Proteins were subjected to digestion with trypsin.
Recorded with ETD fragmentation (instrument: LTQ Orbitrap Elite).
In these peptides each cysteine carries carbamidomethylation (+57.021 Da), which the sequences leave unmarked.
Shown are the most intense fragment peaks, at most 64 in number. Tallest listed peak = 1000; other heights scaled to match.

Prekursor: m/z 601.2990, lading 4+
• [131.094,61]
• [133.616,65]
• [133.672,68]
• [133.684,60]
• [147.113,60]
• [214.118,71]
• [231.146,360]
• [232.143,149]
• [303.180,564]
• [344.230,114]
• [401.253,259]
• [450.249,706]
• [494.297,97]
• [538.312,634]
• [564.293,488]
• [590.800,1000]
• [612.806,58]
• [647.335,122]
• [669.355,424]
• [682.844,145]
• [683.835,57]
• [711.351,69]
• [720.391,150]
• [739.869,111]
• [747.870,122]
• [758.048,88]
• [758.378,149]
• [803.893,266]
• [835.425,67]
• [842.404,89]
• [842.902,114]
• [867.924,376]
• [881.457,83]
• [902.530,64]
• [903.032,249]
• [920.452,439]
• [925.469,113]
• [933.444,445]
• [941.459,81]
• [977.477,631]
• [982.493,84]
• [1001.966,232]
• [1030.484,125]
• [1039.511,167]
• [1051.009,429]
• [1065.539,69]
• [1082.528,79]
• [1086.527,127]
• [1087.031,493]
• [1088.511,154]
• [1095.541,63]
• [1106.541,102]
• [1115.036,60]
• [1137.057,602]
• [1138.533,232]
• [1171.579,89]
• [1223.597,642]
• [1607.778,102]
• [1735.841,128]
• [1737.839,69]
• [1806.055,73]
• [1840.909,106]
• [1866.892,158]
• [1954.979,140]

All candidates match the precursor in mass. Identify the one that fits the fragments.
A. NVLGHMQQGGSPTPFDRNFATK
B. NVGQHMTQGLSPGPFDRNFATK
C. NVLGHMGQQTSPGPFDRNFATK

Result: A, NVLGHMQQGGSPTPFDRNFATK.

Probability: 0.99
Fragment matches: z1 = 131.094, y1 = 147.113, c2 = 231.146, z2 = 232.143, z3 = 303.180, c3 = 344.230, c4 = 401.253, z4 = 450.249, c5 = 538.312, z5 = 564.293, z10^2 = 590.800, c6 = 669.355, z12^2 = 682.844, c14^2 = 711.351, z6 = 720.391, z14^2 = 739.869, z21^3 = 758.048, c21^3 = 758.378, z15^2 = 803.893, z7 = 835.425, c16^2 = 842.404, c16^2+i = 842.902, z16^2 = 867.924, c17^2 = 920.452, c8 = 925.469, z17^2 = 933.444, c18^2 = 977.477, c9 = 982.493, z18^2 = 1001.966, z19^2 = 1030.484, c10 = 1039.511, c19^2 = 1051.009, c20^2 = 1086.527, z20^2 = 1087.031, c21^2 = 1137.057, c12 = 1223.597, z15+1 = 1607.778, z16+1 = 1735.841, z17+1 = 1866.892